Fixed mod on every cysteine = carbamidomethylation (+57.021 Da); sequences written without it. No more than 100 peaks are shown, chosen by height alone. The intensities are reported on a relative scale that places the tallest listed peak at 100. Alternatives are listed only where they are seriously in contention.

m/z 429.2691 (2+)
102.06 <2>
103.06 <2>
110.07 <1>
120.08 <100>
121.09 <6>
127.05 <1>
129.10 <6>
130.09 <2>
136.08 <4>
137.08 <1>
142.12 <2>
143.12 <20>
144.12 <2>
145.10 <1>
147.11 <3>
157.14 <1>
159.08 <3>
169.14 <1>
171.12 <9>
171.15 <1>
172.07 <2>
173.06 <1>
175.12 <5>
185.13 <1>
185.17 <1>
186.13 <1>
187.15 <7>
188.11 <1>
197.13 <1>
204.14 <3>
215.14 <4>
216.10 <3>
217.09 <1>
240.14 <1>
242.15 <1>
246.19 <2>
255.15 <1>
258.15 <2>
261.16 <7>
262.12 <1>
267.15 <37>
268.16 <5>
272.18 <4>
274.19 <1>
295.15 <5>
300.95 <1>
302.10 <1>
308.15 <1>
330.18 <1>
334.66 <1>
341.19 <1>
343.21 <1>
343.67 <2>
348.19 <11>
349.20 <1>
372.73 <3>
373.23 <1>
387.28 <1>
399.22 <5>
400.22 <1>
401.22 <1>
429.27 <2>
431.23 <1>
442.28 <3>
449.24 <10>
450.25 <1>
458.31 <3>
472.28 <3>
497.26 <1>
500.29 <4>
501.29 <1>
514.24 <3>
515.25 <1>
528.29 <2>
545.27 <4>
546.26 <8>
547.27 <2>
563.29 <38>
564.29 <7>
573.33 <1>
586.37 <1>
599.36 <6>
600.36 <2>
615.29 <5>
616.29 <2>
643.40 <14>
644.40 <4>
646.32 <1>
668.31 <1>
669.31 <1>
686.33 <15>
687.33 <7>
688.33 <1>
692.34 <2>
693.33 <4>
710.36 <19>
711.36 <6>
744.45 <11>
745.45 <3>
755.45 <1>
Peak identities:
y1: 175.12
a2: 187.15
b2-H2O: 197.13
b2: 215.14
y2: 274.19
y7^2: 372.73
y7^2 isotope: 373.23
y3: 387.28
precursor^2: 429.27
y4: 458.31
y5: 586.37
y6: 643.40
y6 isotope: 644.40
y7: 744.45
y7 isotope: 745.45
Peptide: ITGQAIVR
Posterior probability: 0.90
Competing matches: none
PTMs: none
Chemical formula: C37H68N12O11
Mass error: +12.3 ppm
Bond coverage: 7 of 7
Species: Carnobacterium maltaromaticum
Neutral mass: 856.524 Da
Order taken from the database: none
Another precursor seems to contribute: FFNTSGGK/2 at m/z 429.22, with y1 147.11, y2 204.14, y3 261.16, b2 295.15, y4 348.19, y5 449.24, y6 563.29, y7 710.36

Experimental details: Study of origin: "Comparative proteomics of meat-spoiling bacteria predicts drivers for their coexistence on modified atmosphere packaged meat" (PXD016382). Proteolysis was carried out with trypsin. Instrument = Q Exactive HF-X; fragmentation = HCD.